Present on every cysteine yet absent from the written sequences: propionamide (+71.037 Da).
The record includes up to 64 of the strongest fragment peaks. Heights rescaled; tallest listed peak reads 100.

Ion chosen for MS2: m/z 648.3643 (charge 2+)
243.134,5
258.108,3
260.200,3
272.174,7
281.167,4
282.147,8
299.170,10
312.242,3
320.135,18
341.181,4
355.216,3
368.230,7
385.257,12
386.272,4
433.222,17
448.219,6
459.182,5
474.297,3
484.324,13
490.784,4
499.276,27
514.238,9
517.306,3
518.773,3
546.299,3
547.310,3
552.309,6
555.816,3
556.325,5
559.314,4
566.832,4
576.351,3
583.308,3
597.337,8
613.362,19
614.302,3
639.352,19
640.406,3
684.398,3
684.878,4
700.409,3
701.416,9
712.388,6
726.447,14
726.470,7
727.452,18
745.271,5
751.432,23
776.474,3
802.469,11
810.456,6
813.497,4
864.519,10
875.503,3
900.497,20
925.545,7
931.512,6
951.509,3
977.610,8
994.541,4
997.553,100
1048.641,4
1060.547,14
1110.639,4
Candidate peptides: {"QGLPCLEVPLR": "confident, 99%"}
Formula: C57H98N16O16S | Precursor error: +5.6 ppm | Intensity explained: 47% | Species: Homo sapiens | Precursor neutral mass: 1294.714 Da | Residues the ladder does not order: Q1-G2, P9-R11
Fragment annotation: 997.55 y8, 499.28 y8^2, 900.50 y7, 639.35 precursor-H2O^2, 613.36 y5, 726.45 y6, 484.32 y4, 385.26 y3, 299.17 b3, 282.15 b3-NH3, 368.23 y3-NH3, 243.13 int. LE, 1110.64 y9, 547.31 y9-NH3^2, 355.22 y6-NH3^2, 555.82 y9^2

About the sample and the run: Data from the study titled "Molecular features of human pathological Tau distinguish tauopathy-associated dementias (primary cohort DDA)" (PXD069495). The sample was taken from Homo sapiens. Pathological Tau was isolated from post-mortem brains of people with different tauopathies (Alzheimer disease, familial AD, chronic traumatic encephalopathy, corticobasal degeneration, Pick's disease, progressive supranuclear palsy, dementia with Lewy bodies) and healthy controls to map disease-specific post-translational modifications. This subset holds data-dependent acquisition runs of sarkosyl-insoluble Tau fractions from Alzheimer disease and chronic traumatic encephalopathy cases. Recorded for this sample: material: cerebral cortex; clinical group: Alzheimer disease; extract: sarkosyl-insoluble fraction. The protein sample was treated with trypsin for digestion. Instrument | timsTOF Pro.